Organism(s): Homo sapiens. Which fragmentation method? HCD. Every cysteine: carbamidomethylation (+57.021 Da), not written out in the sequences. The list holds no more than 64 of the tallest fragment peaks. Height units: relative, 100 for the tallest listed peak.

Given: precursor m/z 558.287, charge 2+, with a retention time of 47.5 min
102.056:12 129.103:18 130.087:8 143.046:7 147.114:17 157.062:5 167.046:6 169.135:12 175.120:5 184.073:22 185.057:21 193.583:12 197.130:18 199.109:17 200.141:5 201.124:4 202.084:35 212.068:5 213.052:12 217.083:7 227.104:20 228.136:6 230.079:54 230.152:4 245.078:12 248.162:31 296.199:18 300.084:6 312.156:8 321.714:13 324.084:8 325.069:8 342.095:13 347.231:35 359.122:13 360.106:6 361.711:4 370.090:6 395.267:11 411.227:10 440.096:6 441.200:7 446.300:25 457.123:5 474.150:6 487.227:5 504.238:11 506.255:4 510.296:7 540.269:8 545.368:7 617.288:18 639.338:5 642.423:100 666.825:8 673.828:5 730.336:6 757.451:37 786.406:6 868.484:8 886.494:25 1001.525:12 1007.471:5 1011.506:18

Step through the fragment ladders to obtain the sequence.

The precursor is at m/z 558.287, its charge is 2+, and its neutral mass is 1114.559 Da.

y ions: C-terminus first, starting mass water plus a proton (19.018):
y1 147.114: +128.096 = K
y2 248.162: +101.048 = T
y3 347.231: +99.069 = V
y4 446.300: +99.069 = V
y5 545.368: +99.068 = V
y6 642.423: +97.055 = P
y7 757.451: +115.028 = D
y8 886.494: +129.043 = E
y9 1001.525: +115.031 = D
From the end of the y ladder to the whole peptide (MH+): 114.04 = N

Reading from the N-terminal end, the b series starts at a proton (1.007):
b2 230.079: +229.072 = perhaps D + N (order unknown)
b3 359.122: +129.043 = E
b4 474.150: +115.028 = D

The matched sequence, NDEDPVVVTK, has a theoretical mass of 1114.551 Da.

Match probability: 99%
Assigned peaks: {"E immonium": 102.056, "y1-H2O+": 129.103, "y1-NH3+": 130.087, "y1+": 147.114, "PV-CO internal": 169.135, "PV internal": 197.130, "VT internal": 201.124, "a2+": 202.084, "b2-H2O+": 212.068, "b2-NH3+": 213.052, "DE-CO internal": 217.083, "b2+": 230.079, "y2-H2O+": 230.152, "DE internal": 245.078, "y2+": 248.162, "PVV internal": 296.199, "DPV internal": 312.156, "y6++": 321.714, "b3-NH3+": 342.095, "y3+": 347.231, "b3+": 359.122, "DED internal": 360.106, "PVVV internal": 395.267, "DPVV internal": 411.227, "EDPV internal": 441.200, "y4+": 446.300, "b4-NH3+": 457.123, "b4+": 474.150, "y5+": 545.368, "y6+": 642.423, "y7+": 757.451, "y8-H2O+": 868.484, "y8+": 886.494, "y9+": 1001.525}